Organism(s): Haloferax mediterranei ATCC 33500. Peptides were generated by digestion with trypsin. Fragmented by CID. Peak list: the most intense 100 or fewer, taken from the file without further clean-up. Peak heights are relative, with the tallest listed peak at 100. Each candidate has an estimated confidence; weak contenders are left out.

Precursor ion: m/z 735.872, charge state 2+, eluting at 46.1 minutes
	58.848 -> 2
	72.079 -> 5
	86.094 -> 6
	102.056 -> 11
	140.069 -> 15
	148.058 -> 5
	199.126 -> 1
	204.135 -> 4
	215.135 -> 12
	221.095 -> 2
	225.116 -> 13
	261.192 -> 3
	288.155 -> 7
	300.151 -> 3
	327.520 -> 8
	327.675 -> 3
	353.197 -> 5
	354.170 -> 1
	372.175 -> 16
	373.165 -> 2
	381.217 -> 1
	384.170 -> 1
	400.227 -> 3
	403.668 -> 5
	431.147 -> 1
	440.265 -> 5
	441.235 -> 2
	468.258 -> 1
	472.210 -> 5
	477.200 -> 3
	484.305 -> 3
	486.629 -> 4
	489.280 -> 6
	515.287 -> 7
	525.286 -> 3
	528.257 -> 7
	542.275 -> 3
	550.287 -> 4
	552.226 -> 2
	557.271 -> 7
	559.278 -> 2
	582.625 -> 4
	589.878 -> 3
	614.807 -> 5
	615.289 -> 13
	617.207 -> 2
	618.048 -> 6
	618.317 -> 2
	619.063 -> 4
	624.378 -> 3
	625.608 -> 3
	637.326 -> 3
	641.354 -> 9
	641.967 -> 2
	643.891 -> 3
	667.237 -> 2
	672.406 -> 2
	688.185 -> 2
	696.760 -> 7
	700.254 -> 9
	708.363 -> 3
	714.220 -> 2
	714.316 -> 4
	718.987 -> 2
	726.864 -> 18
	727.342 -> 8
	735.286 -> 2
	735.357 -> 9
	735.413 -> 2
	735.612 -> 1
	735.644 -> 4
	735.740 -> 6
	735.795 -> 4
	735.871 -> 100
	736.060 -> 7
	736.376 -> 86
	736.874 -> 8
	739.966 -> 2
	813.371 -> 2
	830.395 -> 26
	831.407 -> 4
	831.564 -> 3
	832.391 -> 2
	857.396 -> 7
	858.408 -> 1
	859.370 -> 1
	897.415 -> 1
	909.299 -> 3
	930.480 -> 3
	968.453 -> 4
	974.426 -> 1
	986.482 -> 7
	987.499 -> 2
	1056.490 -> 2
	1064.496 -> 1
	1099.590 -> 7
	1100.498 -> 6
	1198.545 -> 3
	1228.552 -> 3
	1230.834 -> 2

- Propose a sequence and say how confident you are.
  EIEIGVPDEEGRK (98%)

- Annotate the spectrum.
  prec^2 735.871; prec^2+i 736.376; y7 830.395; prec-18^2 726.864; b3 372.175; a2 215.135; a1 102.056; b6 641.354; prec^2+2i 736.874; y9 986.482; y4 489.280; imm(L/I) 86.094; internal EEGR 472.210; y11^2 614.807; imm(V) 72.079; y10^2 550.287; b5 542.275; y5 618.317; y7-17 813.371

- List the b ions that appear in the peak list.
  b3, b5 and b6.

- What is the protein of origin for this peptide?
  AAA family ATPase (aaa, I3R764), residues 351 to 363.

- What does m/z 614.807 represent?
  The peak at m/z 614.807 is assigned to y11^2, which represents the last 11 residues (EIGVPDEEGRK), charge 2+.

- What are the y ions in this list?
  y4, y5, y7, y9, y10 and y11.